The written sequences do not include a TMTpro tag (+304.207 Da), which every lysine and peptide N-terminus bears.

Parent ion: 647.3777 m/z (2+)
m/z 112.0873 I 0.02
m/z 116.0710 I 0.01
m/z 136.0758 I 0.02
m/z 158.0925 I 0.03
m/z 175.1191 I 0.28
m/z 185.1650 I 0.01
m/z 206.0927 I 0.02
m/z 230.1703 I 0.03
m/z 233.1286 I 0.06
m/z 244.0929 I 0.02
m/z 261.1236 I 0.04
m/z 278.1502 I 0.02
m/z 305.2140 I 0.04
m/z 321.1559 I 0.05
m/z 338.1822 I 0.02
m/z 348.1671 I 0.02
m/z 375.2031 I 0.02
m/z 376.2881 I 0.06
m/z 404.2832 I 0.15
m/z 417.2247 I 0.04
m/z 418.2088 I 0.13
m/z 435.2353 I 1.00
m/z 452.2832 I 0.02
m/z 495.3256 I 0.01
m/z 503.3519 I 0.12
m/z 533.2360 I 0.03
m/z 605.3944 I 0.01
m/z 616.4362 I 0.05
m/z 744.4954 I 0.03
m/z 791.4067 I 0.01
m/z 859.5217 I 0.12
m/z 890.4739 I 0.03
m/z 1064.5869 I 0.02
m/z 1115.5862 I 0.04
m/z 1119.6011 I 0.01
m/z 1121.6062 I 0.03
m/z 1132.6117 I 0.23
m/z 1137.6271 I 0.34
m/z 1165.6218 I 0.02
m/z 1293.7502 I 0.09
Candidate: VVIQDPYR (confidence 99%)
PTMs: only the fixed ones; Elemental formula: C53[13C]7H97N13[15N]2O16; Calculated monoisotopic mass: 1292.7413 Da; Share of listed intensity explained: 74%; Backbone bonds with an ion: 7 of 7; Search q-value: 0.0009; Precursor neutral mass: 1292.741 Da; Order taken from the database: none
Labelled peaks: 112.0873 (imm R-NH3), 136.0758 (imm Y), 158.0925 (y(1)-NH3), 175.1191 (y(1)), 233.1286 (internal PY-CO), 244.0929 (internal QD), 261.1236 (internal PY), 305.2140 (cleaved tag), 321.1559 (y(2)-NH3), 338.1822 (y(2)), 376.2881 (a(1)), 404.2832 (b(1)), 417.2247 (y(3)-H2O), 418.2088 (y(3)-NH3), 435.2353 (y(3)), 503.3519 (b(2)), 533.2360 (y(4)-NH3), 616.4362 (b(3)), 744.4954 (b(4)), 791.4067 (y(6)), 859.5217 (b(5)), 890.4739 (y(7)), 1293.7502 (parent)

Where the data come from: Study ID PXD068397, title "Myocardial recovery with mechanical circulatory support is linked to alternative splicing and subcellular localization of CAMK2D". The sample derives from Homo sapiens. Protease for the digest: trypsin. The data come from Q Exactive HF-X. Fragment peaks have been charge-reduced to 1+ wherever their charge could be determined.